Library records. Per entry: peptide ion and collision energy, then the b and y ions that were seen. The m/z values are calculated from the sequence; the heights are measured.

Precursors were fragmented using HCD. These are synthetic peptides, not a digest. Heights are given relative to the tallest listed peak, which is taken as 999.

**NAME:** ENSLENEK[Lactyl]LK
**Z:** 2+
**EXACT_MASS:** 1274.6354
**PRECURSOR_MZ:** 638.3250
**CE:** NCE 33
idx,m/z (Th),Int.,assignment
1,147.113,360,y1
2,244.093,245,b2
3,260.197,155,y2
4,331.125,97,b3
5,444.209,180,b4
6,460.313,251,y3
7,473.266,24,y7^2
8,573.251,101,b5
9,589.356,152,y4
10,703.398,553,y5
11,832.441,999,y6
12,945.525,295,y7
13,1032.557,555,y8
14,1146.600,27,y9
//

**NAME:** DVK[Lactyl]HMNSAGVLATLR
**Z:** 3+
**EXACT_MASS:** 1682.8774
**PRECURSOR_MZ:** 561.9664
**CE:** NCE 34
idx,m/z (Th),Int.,assignment
1,175.119,470,y1
2,215.103,60,b2
3,287.190,33,y5^2
4,288.203,76,y2
5,389.251,281,y3
6,399.184,43,b6^2
7,415.219,39,b3
8,442.700,74,b7^2
9,460.288,839,y4
10,506.729,29,b9^2
11,552.278,115,b4
12,573.372,999,y5
13,635.340,27,y12^2
14,672.440,96,y6
15,683.318,122,b5
16,729.462,650,y7
17,735.398,37,y13^2
18,797.361,100,b6
19,800.499,80,y8
20,884.393,122,b7
21,887.531,46,y9
22,955.430,36,b8
23,1001.574,25,y10
24,1012.452,400,b9
25,1111.520,137,b10
//

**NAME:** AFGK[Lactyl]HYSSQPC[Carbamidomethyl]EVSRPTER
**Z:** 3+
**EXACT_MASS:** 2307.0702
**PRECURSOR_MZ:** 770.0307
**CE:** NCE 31
idx,m/z (Th),Int.,assignment
1,175.119,999,y1
2,219.113,344,b2
3,276.134,60,b3
4,373.201,211,y6^2
5,405.209,120,y3
6,422.735,102,y7^2
7,476.250,357,b4
8,487.257,17,y8^2
9,502.262,188,y4
10,567.272,12,y9^2
11,613.309,712,b5
12,658.363,81,y5
13,776.373,270,b6
14,782.348,75,b13^2
15,844.464,15,y7
16,848.391,32,y14^2
17,1078.495,180,b9
18,1119.024,40,y18^2
//

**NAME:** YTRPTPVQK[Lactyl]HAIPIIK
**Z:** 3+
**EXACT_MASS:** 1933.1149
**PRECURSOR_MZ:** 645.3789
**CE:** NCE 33
idx,m/z (Th),Int.,assignment
1,147.113,375,y1
2,260.197,233,y2
3,265.118,18,b2
4,310.164,16,b5^2
5,358.690,64,b6^2
6,373.281,13,y3
7,396.261,109,y7^2
8,408.224,13,b7^2
9,421.219,77,b3
10,470.334,352,y4
11,472.253,39,b8^2
12,496.319,40,y8^2
13,572.311,114,b9^2
14,583.418,64,y5
15,619.320,139,b5
16,640.841,369,b10^2
17,654.455,137,y6
18,658.408,47,y11^2
19,676.359,999,b11^2
20,732.902,977,b12^2
21,757.459,17,y13^2
22,781.428,147,b13^2
23,791.514,146,y7
24,815.441,173,b7
25,837.970,253,b14^2
26,886.033,12,y15^2
27,894.512,39,b15^2
28,943.500,206,b8
29,991.630,72,y8
30,1119.688,26,y9
31,1143.616,240,b9
32,1280.675,25,b10
33,1351.712,21,b11
34,1464.796,72,b12
//

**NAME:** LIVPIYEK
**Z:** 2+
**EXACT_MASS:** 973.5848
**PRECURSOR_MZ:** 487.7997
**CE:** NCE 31
idx,m/z (Th),Int.,assignment
1,147.113,204,y1
2,227.175,999,b2
3,276.155,55,y2
4,325.181,170,y5^2
5,326.244,78,b3
6,374.716,29,y6^2
7,439.219,288,y3
8,552.303,99,y4
9,649.356,755,y5
10,748.424,633,y6
11,861.508,68,y7
//

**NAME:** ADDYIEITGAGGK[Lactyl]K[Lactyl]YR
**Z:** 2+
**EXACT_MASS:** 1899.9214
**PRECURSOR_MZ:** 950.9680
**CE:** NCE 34
idx,m/z (Th),Int.,assignment
1,175.119,135,y1
2,187.071,71,b2
3,302.098,543,b3
4,338.182,70,y2
5,465.162,189,b4
6,538.298,70,y3
7,578.246,68,b5
8,707.288,98,b6
9,738.414,29,y4
10,795.436,97,y5
11,820.372,11,b7
12,852.457,386,y6
13,915.449,11,y15^2
14,921.420,9,b8
15,923.495,180,y7
16,980.516,737,y8
17,1081.564,999,y9
18,1194.648,426,y10
19,1323.690,590,y11
20,1436.774,129,y12
//

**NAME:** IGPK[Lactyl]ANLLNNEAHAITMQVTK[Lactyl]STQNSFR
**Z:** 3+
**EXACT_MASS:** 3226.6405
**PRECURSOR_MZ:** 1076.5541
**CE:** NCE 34
idx,m/z (Th),Int.,assignment
1,171.113,84,b2
2,175.119,948,y1
3,268.166,100,b3
4,322.187,210,y2
5,409.219,86,y3
6,468.282,209,b4
7,523.262,134,y4
8,539.319,137,b5
9,651.321,210,y5
10,653.362,145,b6
11,752.369,248,y6
12,758.399,94,b14^2
13,839.401,741,y7
14,960.983,112,y16^2
15,1039.517,443,y8
16,1140.564,999,y9
17,1175.066,103,y20^2
18,1231.608,137,y21^2
19,1239.633,489,y10
20,1289.171,266,b23^2
21,1367.691,576,y11
22,1380.690,140,y24^2
23,1498.732,296,y12
24,1599.780,625,y13
25,1712.864,234,y14
26,1783.901,190,y15
//

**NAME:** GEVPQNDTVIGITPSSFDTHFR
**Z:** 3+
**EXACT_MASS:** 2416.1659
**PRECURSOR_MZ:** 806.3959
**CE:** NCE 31
idx,m/z (Th),Int.,assignment
1,175.119,415,y1
2,187.071,285,b2
3,286.140,230,b3
4,322.187,90,y2
5,383.193,101,b4
6,411.698,15,y6^2
7,455.214,55,y7^2
8,459.246,16,y3
9,498.730,31,y8^2
10,547.257,535,y9^2
11,560.294,14,y4
12,597.781,81,y10^2
13,675.321,79,y5
14,739.375,79,y13^2
15,822.389,58,y6
16,909.421,94,y7
17,953.968,25,y17^2
18,996.453,125,y8
19,1017.998,16,y18^2
20,1048.500,64,b20^2
21,1053.521,94,b10
22,1066.524,144,y19^2
23,1093.506,999,y9
24,1110.543,435,b11
25,1180.579,13,y21^2
26,1194.554,321,y10
27,1223.627,58,b12
28,1364.659,125,y12
29,1477.743,8,y13
30,1576.812,15,y14
31,1677.859,22,y15
//

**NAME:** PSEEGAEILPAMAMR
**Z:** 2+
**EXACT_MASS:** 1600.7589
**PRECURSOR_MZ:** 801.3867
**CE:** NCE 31
idx,m/z (Th),Int.,assignment
1,175.119,621,y1
2,185.092,272,b2
3,306.159,66,y2
4,314.135,411,b3
5,377.197,138,y3
6,443.177,403,b4
7,451.751,8,y8^2
8,500.199,163,b5
9,508.237,36,y4
10,571.236,200,b6
11,579.274,74,y5
12,644.823,29,y12^2
13,676.327,999,y6
14,700.278,452,b7
15,709.344,54,y13^2
16,752.860,6,y14^2
17,789.411,502,y7
18,813.362,161,b8
19,902.495,385,y8
20,926.447,67,b9
21,1031.538,635,y9
22,1102.575,236,y10
23,1159.596,552,y11
24,1225.577,7,b12
25,1288.639,325,y12
26,1417.681,136,y13
27,1427.655,6,b14
28,1504.713,161,y14
//